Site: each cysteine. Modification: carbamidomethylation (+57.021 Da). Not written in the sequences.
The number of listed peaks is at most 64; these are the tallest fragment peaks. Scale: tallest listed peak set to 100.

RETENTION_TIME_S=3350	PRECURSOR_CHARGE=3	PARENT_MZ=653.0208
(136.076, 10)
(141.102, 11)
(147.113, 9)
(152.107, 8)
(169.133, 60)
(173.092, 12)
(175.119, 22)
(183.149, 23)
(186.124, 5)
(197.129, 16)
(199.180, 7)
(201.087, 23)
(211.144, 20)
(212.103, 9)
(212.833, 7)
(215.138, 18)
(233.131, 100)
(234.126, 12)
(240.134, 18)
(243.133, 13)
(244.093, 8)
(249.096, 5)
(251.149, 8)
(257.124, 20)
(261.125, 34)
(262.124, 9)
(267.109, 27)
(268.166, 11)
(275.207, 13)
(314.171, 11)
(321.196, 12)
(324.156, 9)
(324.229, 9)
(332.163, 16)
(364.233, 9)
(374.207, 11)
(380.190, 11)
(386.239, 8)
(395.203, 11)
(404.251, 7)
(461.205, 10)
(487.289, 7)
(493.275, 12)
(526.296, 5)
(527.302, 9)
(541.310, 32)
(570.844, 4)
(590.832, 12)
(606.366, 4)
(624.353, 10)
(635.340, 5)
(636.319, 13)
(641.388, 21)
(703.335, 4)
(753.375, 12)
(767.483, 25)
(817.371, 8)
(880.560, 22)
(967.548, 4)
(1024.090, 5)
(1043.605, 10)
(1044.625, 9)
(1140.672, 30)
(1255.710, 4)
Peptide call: M(ox)IAELENPYILIHEKK
ID confidence: confident
Lower-ranked matches: nothing close
Chemical formula: C89H145N21O26S
Theoretical neutral mass: 1956.0390 Da
Precursor mass error: +0.8 ppm
Matched intensity: 49%
Neutral mass: 1956.041 Da
Stretches of unproven order: M1-I2, L5-E6
Peaks accounted for:
* 136.076 = immonium Y
* 147.113 = y1
* 197.129 = b2-CH4SO
* 233.131 = a2
* 261.125 = b2
* 268.166 = b3-CH4SO
* 275.207 = y2
* 314.171 = internal-IAE
* 332.163 = b3
* 364.233 = internal-LIH
* 374.207 = internal-PYI
* 380.190 = internal-IHE
* 386.239 = y3-H2O
* 395.203 = internal-HEK
* 404.251 = y3
* 461.205 = b4
* 487.289 = internal-PYIL
* 493.275 = internal-LIHE
* 541.310 = y4
* 570.844 = y9^2
* 703.335 = b6
* 753.375 = b7-CH4SO
* 767.483 = y6
* 817.371 = b7
* 880.560 = y7
* 1043.605 = y8
* 1140.672 = y9

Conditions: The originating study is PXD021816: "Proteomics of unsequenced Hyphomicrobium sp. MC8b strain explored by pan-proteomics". The sample under study is from Hyphomicrobium sp. MC8b. Sample details: strain: MC8b; material: cells; medium: mineral minimal medium; time: exponential phase; genome: PRJEB40967. Enzyme used for proteolysis: trypsin. Instrument | Q Exactive HF.